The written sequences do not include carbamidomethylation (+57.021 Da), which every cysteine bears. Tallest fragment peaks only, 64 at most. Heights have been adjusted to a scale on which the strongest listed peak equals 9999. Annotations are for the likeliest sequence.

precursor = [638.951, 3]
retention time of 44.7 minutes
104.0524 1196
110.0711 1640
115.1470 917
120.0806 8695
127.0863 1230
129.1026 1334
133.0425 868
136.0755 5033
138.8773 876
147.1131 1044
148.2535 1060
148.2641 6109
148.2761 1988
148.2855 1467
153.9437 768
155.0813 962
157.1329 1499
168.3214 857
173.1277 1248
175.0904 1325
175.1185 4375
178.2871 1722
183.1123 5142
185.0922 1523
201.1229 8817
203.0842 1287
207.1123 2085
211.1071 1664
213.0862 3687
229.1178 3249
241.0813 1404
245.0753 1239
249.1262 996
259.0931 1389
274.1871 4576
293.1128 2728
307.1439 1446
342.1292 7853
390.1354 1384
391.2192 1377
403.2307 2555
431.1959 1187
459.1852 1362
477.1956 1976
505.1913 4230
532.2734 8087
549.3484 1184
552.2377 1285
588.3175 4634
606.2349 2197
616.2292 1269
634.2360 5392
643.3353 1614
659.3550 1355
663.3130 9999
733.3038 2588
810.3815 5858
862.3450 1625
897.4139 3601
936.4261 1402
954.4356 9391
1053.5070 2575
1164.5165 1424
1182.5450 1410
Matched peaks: [(663.31, "y5"), (954.44, "y8"), (201.12, "a2"), (120.08, "imm. F"), (532.27, "y4"), (342.13, "internal-PDE"), (810.38, "y6"), (634.24, "internal-PDEYE"), (136.08, "imm. Y"), (274.19, "y2"), (175.12, "y1"), (505.19, "internal-PDEY"), (213.09, "internal-PD"), (897.41, "y7"), (229.12, "b2"), (293.11, "internal-EY"), (733.30, "b6"), (1053.51, "y9"), (403.23, "y3"), (211.11, "b2-H2O"), (862.35, "b7"), (185.09, "internal-PD-CO"), (1182.55, "y10"), (241.08, "internal-EE-H2O"), (936.43, "y8-H2O"), (259.09, "internal-EE"), (390.14, "internal-MEE"), (245.08, "internal-DE"), (104.05, "imm. M")]
Plausible peptides: {"EVPDEYEVGSFMEEVR": "confident, 99%"}
Mods: none
Molecular formula: C83H123N19O31S
Monoisotopic mass: 1913.8353 Da
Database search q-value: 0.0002
Organism: Homo sapiens
Observed mass: 1913.831 Da

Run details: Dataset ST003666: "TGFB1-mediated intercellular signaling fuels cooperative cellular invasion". The specimen is from Homo sapiens. Proteolysis: trypsin. Instrument used: Thermo Orbitrap Fusion Lumos Tribrid. Fragmentation used: HCD.